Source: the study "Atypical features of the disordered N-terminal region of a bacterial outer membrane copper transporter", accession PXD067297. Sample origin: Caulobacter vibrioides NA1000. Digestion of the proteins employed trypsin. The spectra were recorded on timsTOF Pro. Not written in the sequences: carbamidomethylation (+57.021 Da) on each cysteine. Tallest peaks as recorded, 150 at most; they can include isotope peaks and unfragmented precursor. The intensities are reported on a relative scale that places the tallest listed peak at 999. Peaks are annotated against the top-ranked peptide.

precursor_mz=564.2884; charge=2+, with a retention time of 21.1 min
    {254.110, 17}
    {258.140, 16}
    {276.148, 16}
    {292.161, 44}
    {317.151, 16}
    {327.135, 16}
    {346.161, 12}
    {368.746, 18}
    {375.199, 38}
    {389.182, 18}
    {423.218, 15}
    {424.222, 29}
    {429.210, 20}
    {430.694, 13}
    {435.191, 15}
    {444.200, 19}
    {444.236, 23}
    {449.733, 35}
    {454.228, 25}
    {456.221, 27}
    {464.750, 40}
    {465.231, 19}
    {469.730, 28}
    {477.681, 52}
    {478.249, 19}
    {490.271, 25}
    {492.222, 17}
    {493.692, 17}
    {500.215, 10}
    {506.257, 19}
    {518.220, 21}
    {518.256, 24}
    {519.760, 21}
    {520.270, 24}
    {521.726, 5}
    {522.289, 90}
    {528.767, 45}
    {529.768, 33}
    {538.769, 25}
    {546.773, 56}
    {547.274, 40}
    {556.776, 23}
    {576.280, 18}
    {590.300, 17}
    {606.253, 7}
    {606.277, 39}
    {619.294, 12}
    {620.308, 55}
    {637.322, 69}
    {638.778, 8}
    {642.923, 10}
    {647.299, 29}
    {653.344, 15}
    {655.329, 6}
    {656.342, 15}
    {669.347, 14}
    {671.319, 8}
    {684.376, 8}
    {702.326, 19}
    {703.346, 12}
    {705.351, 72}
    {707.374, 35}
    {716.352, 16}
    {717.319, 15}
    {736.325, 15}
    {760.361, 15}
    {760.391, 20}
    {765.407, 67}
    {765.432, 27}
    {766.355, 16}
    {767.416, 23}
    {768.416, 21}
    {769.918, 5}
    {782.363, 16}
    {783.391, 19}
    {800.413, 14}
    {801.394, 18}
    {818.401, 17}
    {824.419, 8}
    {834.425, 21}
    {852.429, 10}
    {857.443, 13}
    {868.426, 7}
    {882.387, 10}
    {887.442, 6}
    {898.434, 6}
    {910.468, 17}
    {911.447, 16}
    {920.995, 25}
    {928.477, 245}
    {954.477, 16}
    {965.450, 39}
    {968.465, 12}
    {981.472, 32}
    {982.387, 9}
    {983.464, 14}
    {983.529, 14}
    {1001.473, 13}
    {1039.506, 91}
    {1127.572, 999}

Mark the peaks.
423.218 = y3 +FEK, 522.289 = y4 +V, 637.322 = y5 +D, 765.407 = y6 +K, 928.477 = y7 +Y, 464.750 = y7^2, 528.767 = y8^2 +Q, 606.277 = b5, 705.351 = b6 +V, 852.429 = b7 +F, 981.472 = b8 +E, 258.140 = y2-18, 619.294 = y5-18, 910.468 = y7-18, 911.447 = y7-17, 456.221 = y7-17^2, 1039.506 = y8-17, 519.760 = y8-18^2, 834.425 = b7-18, 1127.572 = precursor, 506.257 = YKDV internal

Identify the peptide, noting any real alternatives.
AQYKDVFEK (99%)

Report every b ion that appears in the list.
b5, b6, b7 and b8.